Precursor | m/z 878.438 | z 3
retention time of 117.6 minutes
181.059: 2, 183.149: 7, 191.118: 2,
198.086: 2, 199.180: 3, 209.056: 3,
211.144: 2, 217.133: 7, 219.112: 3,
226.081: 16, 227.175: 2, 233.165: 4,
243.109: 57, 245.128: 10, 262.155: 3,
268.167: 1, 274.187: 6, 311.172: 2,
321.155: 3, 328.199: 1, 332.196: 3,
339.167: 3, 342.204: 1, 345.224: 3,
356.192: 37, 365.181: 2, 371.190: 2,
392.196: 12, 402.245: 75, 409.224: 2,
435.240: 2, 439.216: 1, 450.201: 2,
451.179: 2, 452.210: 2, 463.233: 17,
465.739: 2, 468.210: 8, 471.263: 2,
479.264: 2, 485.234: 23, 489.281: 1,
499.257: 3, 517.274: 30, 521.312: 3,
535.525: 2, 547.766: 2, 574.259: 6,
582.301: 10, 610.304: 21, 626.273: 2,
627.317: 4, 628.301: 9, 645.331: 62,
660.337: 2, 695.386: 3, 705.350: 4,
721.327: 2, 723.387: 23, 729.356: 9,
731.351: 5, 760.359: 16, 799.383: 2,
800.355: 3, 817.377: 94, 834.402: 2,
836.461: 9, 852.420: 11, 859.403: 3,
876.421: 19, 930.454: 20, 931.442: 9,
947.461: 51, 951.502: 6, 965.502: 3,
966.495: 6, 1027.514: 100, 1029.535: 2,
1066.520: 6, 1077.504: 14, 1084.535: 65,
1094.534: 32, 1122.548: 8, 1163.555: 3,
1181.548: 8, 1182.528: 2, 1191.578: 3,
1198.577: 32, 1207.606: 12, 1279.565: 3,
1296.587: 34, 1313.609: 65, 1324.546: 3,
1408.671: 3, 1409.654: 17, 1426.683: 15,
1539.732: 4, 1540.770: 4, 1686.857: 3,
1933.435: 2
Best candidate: NQLEPFFAFLIDNGPLGDQN[Deamidated]GAVR (very strong)
Chemical formula: C119H177N31O37
Calculated monoisotopic mass: 2632.2922 Da
From protein: eIF-2-alpha kinase activator GCN1 (SMACR_07644, A0A8S8ZWV6)
Organism: Sordaria macrospora
Precursor neutral mass: 2632.292 Da
Residues whose order the peaks leave open: N1-Q2, P5-F6, V23-R24
Identified fragments: 274.19: y2, 345.22: y3, 402.25: y4, 517.27: y5, 645.33: y6, 760.36: y7, 817.38: y8, 930.45: y9, 465.74: y9^2, 1027.51: y10, 1084.54: y11, 1198.58: y12, 1313.61: y13, 1426.68: y14, 1686.86: y16, 243.11: b2, 356.19: b3, 485.23: b4, 729.36: b6, 876.42: b7, 947.46: b8, 1094.53: b9, 1207.61: b10, 628.30: y6-NH3, 800.36: y8-NH3, 1066.52: y11-H2O, 1181.55: y12-NH3, 1296.59: y13-NH3, 1408.67: y14-H2O, 1409.65: y14-NH3, 226.08: b2-NH3, 339.17: b3-NH3, 468.21: b4-NH3, 859.40: b7-NH3, 1077.50: b9-NH3, 328.20: a3, 183.15: int PL-CO, 191.12: int FA-CO, 199.18: int LI-CO, 211.14: int PL, 217.13: int PF-CO, 219.11: int FA, 227.18: int LI, 245.13: int PF, 268.17: int GPL, 332.20: int AFL, 342.20: int LID, 371.19: int QLE, 392.20: int PFF, 463.23: int PFFA, 479.26: int FAFL, 610.30: int PFFAF, 626.27: int PLGDQN[Deamidated], 723.39: int PFFAFL

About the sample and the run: The sample comes from Sordaria macrospora. Recorded for this sample: strain: R19027 (wild type); genotype: wild type; genome: PRJNA391581; material: mycelium; time: 7 days; medium: BMM liquid medium; method: trypsin digestion, pH 8. Digested with trypsin.